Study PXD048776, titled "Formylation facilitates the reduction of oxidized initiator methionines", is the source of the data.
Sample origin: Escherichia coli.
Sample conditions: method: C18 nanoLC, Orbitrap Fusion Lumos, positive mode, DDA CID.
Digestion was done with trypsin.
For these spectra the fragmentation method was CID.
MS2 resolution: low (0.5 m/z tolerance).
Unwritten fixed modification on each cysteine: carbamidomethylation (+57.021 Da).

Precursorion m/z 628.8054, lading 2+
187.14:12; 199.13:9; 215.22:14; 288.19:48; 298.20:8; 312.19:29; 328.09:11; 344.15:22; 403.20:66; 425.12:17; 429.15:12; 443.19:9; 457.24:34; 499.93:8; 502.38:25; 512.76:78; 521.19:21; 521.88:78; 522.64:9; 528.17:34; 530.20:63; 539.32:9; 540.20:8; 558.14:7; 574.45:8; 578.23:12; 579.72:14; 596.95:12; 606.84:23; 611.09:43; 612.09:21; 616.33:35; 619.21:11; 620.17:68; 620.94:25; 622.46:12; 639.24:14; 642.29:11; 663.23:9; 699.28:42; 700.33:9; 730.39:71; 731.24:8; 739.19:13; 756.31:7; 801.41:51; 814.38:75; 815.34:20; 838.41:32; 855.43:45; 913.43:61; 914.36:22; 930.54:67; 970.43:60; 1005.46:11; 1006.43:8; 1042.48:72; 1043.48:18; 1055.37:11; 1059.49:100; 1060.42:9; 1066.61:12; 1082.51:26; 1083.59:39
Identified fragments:
- y2 +HR, 312.19
- y4 +NL, 539.32
- y5 +C, 699.28
- y6 +D, 814.38
- y7 +V, 913.43
- y7++, 457.24
- y8 +E, 1042.48
- y8++, 521.88
- y9++ +L, 578.23
- b2 +TL, 215.22
- b3 +E, 344.15
- b4 +V, 443.19
- b5 +D, 558.14
- b9, 1082.51
- a2, 187.14
- y3 or b4-H2O, 425.12
- parent-H2O++, 620.17
- y7 iso1, 914.36
- y8 iso1, 1043.48
Proposed peptide: TLEVDCNLHR, 99%
PTMs: only the fixed ones | Monoisotopic mass: 1255.5979 Da | Share of listed intensity explained: 34% | Bonds covered: 8 of 9 | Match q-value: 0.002 | Protein: Ecotin (eco, Q8XE46) | Location: 65-74 | Species: Escherichia coli | Observed mass: 1255.596 Da | Specificity: one end was not made by the enzyme